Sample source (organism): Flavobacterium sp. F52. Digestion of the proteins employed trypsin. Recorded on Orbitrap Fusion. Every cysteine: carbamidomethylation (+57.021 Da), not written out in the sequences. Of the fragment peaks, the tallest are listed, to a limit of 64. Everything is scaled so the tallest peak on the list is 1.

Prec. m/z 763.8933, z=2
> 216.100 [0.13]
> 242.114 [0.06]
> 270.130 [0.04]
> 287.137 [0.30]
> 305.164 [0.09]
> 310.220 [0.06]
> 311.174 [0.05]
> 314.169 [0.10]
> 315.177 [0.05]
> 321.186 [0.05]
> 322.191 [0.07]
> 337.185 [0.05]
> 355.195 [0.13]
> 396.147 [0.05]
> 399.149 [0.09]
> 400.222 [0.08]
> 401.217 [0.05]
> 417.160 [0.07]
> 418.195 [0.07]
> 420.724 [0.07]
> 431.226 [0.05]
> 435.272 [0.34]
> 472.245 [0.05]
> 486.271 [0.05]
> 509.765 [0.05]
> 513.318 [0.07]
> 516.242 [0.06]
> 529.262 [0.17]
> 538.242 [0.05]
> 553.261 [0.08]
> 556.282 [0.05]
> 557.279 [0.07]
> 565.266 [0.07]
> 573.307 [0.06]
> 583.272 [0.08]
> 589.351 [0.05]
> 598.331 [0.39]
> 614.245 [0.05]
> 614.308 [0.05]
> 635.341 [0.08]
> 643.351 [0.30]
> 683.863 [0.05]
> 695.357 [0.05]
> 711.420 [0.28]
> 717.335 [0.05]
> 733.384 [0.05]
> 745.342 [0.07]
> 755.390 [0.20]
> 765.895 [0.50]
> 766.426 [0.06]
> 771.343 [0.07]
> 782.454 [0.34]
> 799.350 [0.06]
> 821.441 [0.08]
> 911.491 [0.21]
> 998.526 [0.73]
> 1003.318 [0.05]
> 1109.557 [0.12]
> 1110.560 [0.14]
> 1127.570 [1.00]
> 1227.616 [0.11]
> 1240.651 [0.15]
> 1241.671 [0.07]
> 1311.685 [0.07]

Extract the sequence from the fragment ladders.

Precursor m/z = 763.8933, charge = 2+, neutral mass = 1525.772 Da.

y series, read from the C-terminus, starting from water plus a proton (19.018):
y2 322.191: +303.173 = perhaps F + R (order unknown)
y3 435.272: +113.081 = L/I
y4 598.331: +163.059 = Y
y5 711.420: +113.089 = L/I
y6 782.454: +71.034 = A
y7 911.491: +129.037 = E
y8 998.526: +87.035 = S
y9 1127.570: +129.044 = E
y10 1240.651: +113.081 = L/I
y11 1311.685: +71.034 = A
Remainder from the last y ion to MH+: 215.09 = perhaps N + T, or Q + S (order unknown)

b ladder as read from the N-terminus, with a proton (1.007) as the base:
b2 216.100: +215.093 = perhaps N + T, or Q + S (order unknown)
b3 287.137: +71.037 = A
b4 400.222: +113.085 = L/I
b5 529.262: +129.040 = E
b7 745.342: +216.080 = perhaps D + T, or E + S (order unknown)

These singly charged ions give only part of the sequence: [215.093 Da]ALESEALYL[303.173 Da]. Leu and Ile weigh the same, so both are written L.

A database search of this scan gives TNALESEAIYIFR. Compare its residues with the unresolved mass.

The gap of 215.093 is TN, calculated 215.091.
The gap of 303.173 is FR, calculated 303.170.
The peptide's calculated mass is 1525.778 Da.

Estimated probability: 99%
What each peak is: {"b2": 216.100, "b3": 287.137, "y2-NH3": 305.164, "int(ALE)": 314.169, "y2": 322.191, "b4": 400.222, "int(ESEA)": 417.160, "y3": 435.272, "b5": 529.262, "y4": 598.331, "y5": 711.420, "b7": 745.342, "parent-NH3++": 755.390, "y6": 782.454, "b8-NH3": 799.350, "y7": 911.491, "y8": 998.526, "y9-H2O": 1109.557, "y9-NH3": 1110.560, "y9": 1127.570, "y10": 1240.651, "y11": 1311.685}